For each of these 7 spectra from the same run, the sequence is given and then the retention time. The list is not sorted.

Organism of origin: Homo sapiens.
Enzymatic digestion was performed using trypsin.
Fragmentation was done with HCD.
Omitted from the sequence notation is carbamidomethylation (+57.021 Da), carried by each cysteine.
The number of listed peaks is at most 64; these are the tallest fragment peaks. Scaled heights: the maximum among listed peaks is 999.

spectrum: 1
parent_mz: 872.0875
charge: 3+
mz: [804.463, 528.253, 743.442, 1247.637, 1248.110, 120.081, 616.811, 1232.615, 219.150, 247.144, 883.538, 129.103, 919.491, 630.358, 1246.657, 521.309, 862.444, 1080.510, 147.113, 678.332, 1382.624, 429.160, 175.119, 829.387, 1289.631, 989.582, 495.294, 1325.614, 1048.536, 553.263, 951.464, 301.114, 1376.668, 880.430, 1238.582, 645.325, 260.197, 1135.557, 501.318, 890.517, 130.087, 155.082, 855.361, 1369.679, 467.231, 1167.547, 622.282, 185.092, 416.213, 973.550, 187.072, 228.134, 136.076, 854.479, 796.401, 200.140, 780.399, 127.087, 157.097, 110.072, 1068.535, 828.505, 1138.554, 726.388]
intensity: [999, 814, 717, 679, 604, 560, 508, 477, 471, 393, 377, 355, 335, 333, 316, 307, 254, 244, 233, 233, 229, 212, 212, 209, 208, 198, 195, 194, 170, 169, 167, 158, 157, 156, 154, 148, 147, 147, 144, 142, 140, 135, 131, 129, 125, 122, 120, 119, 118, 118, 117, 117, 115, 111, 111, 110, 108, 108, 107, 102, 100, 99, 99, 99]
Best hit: [Carbamyl]-AGEARPGPTAESASGPSEDPSVNFLK [very high]
What each peak is: immonium F = 120.081; int. PG-28 = 127.087; y1-18 = 129.103; y1-17 = 130.087; y1 = 147.113; int. PG = 155.082; int. PS-28 = 157.097; int. PS = 185.092; int. GE = 187.072; y2 = 260.197; b3 = 301.114; int. PSED = 429.160; b10-18^2 = 467.231; y4 = 521.309; b5 = 528.253; int. PGPTAE = 553.263; y11^2 = 616.811; y12^2 = 645.325; y7 = 804.463; b9 = 880.430; y8 = 919.491; b10 = 951.464; y9 = 1048.536; b11 = 1080.510; y10 = 1135.557; b12 = 1167.547; y11 = 1232.615; b13 = 1238.582; y12 = 1289.631; b14 = 1325.614; y13 = 1376.668; b15 = 1382.624
Eluted at 155.0 min

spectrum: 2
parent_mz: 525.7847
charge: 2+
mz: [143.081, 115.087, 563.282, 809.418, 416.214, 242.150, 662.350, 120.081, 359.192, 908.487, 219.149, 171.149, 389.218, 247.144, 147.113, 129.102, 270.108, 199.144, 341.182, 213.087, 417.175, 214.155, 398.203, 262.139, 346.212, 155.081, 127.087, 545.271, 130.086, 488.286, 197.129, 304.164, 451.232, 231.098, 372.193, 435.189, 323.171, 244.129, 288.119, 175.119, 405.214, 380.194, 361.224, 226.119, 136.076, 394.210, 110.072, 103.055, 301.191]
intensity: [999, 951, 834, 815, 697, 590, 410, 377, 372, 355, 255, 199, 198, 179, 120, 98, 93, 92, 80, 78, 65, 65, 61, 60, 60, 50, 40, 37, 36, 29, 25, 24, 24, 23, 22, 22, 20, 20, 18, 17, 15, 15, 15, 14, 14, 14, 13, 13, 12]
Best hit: [Carbamyl]-VVFVFGPDK [very high]
What each peak is: a1 = 115.087; immonium F = 120.081; int. GP-28 = 127.087; y1-18 = 129.102; y1-17 = 130.086; b1 = 143.081; y1 = 147.113; int. GP = 155.081; int. PD = 213.087; a2 = 214.155; int. VF-28 = 219.149; b2 = 242.150; y2-18 = 244.129; int. VF = 247.144; y2 = 262.139; int. GPD = 270.108; int. VFG = 304.164; y3-18 = 341.182; int. VFV = 346.212; y3 = 359.192; a3 = 361.224; b3 = 389.218; int. FVF = 394.210; y4-18 = 398.203; y7^2 = 405.214; y4 = 416.214; int. FGPD = 417.175; int. FVFG = 451.232; b4 = 488.286; y5-18 = 545.271; y5 = 563.282; y6 = 662.350; y7 = 809.418; y8 = 908.487
Eluted at 234.5 min

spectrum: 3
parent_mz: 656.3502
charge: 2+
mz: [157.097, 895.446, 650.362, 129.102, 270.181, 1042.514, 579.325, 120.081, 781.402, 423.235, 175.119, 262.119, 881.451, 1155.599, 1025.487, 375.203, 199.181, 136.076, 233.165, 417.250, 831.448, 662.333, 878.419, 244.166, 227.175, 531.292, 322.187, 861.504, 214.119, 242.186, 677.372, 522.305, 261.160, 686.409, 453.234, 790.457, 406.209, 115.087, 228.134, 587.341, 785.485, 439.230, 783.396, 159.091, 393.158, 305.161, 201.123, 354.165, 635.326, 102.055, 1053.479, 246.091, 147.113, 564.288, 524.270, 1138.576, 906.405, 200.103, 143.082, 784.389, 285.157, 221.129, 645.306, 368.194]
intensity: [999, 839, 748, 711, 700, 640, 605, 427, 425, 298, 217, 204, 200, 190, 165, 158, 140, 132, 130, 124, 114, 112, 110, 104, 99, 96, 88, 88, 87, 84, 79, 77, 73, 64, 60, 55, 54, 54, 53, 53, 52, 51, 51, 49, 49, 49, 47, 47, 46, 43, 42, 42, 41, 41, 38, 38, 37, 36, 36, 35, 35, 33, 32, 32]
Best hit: [Carbamyl]-LLFNMAGVTFR [very high]
What each peak is: immonium F = 120.081; a1 = 129.102; b1 = 157.097; y1 = 175.119; int. VT = 201.123; int. AGV = 228.134; int. LF-28 = 233.165; a2 = 242.186; int. NM = 246.091; int. LF = 261.160; int. FN = 262.119; b2 = 270.181; y2-17 = 305.161; y2 = 322.187; int. LFN = 375.203; int. FNM = 393.158; y3-17 = 406.209; b3 = 417.250; y3 = 423.235; y4 = 522.305; b4 = 531.292; y5 = 579.325; b5-17 = 645.306; y6 = 650.362; b5 = 662.333; y7 = 781.402; y8-17 = 878.419; y8 = 895.446; y9-17 = 1025.487; y9 = 1042.514; y10-17 = 1138.576; y10 = 1155.599
Eluted at 252.3 min

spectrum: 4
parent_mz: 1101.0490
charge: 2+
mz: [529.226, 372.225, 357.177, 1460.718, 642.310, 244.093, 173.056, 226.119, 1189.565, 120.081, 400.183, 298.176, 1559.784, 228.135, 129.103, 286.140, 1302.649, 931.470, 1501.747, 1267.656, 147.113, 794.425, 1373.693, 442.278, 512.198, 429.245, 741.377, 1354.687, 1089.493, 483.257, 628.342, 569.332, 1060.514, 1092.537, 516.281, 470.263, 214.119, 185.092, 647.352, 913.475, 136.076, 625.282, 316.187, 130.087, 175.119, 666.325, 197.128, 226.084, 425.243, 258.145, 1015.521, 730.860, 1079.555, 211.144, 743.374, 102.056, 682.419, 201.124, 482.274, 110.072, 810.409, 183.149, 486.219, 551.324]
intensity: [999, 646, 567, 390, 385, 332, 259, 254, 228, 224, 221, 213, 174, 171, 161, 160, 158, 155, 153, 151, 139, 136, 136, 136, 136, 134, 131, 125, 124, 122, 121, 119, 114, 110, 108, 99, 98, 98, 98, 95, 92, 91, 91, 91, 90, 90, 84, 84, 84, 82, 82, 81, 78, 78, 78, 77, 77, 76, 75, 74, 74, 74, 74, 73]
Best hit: [Carbamyl]-ELNELVSAIEEHFFQPQK [very high]
What each peak is: immonium E = 102.056; immonium H = 110.072; immonium F = 120.081; y1-18 = 129.103; y1-17 = 130.087; y1 = 147.113; b1 = 173.056; int. NE-18 = 226.084; int. QP = 226.119; int. LN = 228.135; int. NE = 244.093; a2 = 258.145; b2 = 286.140; int. LNE = 357.177; y3 = 372.225; b3 = 400.183; int. LNEL = 470.263; y4-18 = 482.274; y4-17 = 483.257; b4-17 = 512.198; b4 = 529.226; b5-17 = 625.282; b5 = 642.310; y5 = 647.352; y12^2 = 730.860; b6 = 741.377; y6 = 794.425; y7 = 931.470; y8 = 1060.514; prec-17^2 = 1092.537; y9 = 1189.565; y10 = 1302.649; y11 = 1373.693; y12 = 1460.718; y13 = 1559.784
Eluted at 256.2 min

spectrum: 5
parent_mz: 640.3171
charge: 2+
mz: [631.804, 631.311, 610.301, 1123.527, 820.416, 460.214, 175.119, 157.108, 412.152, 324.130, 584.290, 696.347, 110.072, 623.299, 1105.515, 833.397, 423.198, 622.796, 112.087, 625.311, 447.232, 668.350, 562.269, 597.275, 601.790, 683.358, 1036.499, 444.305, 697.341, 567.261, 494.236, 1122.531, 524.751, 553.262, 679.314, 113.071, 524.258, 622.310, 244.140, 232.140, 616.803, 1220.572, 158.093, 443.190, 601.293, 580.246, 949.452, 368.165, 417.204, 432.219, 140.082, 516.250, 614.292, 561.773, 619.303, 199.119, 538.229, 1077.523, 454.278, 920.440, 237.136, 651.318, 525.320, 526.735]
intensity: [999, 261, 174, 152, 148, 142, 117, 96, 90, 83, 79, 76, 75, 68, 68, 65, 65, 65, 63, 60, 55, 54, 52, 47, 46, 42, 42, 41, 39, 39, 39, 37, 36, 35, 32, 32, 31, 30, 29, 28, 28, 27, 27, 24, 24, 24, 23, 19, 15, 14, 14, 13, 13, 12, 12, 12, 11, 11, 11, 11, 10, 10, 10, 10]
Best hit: RSSEHVHSQGR [very high]
What each peak is: immonium H = 110.072; immonium R-17 = 112.087; y1-18 = 157.108; y1-17 = 158.093; y1 = 175.119; y2 = 232.140; int. HV = 237.136; b2 = 244.140; b7^2 = 417.204; a4 = 432.219; b4-17 = 443.190; y4 = 447.232; b4 = 460.214; b9^2 = 524.751; b10^2 = 553.262; y10^2 = 562.269; y5-17 = 567.261; b5-17 = 580.246; y5 = 584.290; b5 = 597.275; prec-18^2 = 631.311; prec-17^2 = 631.804; a6 = 668.350; b6-17 = 679.314; y6 = 683.358; b6 = 696.347; y7 = 820.416; b7 = 833.397; b8 = 920.440; y8 = 949.452; y9 = 1036.499; a10 = 1077.523; b10 = 1105.515; y10 = 1123.527
Eluted at 15.3 min

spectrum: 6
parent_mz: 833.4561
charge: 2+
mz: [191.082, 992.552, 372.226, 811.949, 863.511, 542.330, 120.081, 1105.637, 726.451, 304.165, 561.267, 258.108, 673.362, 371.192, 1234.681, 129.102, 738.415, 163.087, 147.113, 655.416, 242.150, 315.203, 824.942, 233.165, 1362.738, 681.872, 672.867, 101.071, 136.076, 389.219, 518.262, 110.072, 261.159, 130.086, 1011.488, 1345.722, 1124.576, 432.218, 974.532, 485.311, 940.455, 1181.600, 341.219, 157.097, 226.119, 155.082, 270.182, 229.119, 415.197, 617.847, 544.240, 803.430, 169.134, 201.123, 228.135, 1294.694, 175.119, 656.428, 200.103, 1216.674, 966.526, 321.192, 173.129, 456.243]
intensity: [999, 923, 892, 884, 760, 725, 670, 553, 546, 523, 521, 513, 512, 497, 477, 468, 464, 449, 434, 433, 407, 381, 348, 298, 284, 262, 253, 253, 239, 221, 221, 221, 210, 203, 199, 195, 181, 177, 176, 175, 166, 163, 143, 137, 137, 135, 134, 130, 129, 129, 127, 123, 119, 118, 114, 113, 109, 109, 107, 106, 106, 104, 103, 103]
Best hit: [Carbamyl]-FIQEIEHALGLGPAK [very high]
What each peak is: immonium Q = 101.071; immonium H = 110.072; immonium F = 120.081; y1-18 = 129.102; y1-17 = 130.086; y1 = 147.113; int. GP = 155.082; a1 = 163.087; b1 = 191.082; y2-17 = 201.123; int. GPA = 226.119; int. GLG = 228.135; int. IQ = 242.150; int. QE = 258.108; b2 = 304.165; y3 = 315.203; int. LGLG = 341.219; int. IQE = 371.192; y4 = 372.226; b3-17 = 415.197; y5 = 485.311; y6 = 542.330; b4-17 = 544.240; b4 = 561.267; y12^2 = 617.847; y7 = 655.416; y13-18^2 = 672.867; y13-17^2 = 673.362; y13^2 = 681.872; y8 = 726.451; y14^2 = 738.415; prec-17^2 = 824.942; y9 = 863.511; b7 = 940.455; y10 = 992.552; b8 = 1011.488; y11 = 1105.637; b9 = 1124.576; b10 = 1181.600; y12-18 = 1216.674; y12 = 1234.681; y13-17 = 1345.722; y13 = 1362.738
Eluted at 255.4 min

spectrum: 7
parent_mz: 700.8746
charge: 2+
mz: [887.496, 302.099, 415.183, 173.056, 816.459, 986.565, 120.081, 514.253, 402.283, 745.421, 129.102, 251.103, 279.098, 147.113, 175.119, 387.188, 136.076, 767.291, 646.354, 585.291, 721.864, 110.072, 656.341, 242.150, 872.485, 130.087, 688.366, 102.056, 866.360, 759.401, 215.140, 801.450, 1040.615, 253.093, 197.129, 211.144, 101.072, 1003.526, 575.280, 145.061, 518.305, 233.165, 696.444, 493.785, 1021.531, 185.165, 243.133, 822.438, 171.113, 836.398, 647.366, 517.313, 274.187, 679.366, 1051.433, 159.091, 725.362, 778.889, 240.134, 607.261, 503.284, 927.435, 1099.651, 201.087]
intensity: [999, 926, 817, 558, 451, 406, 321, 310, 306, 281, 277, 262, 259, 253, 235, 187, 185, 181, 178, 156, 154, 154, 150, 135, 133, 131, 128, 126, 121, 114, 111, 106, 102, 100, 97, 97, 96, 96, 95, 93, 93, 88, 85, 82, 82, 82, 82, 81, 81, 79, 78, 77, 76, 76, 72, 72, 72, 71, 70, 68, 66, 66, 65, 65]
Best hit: [Carbamyl]-EELVAAVEDVRK [very high]
What each peak is: immonium E = 102.056; y1-18 = 129.102; y1-17 = 130.087; a1 = 145.061; y1 = 147.113; int. VA = 171.113; b1 = 173.056; int. EL-28 = 215.140; int. VAA = 242.150; int. EL = 243.133; b2 = 302.099; a3 = 387.188; y3 = 402.283; b3 = 415.183; y9^2 = 493.785; b4 = 514.253; y4 = 517.313; b5 = 585.291; y5 = 646.354; y6 = 745.421; y7 = 816.459; y8 = 887.496; y9 = 986.565; y10 = 1099.651
Eluted at 181.7 min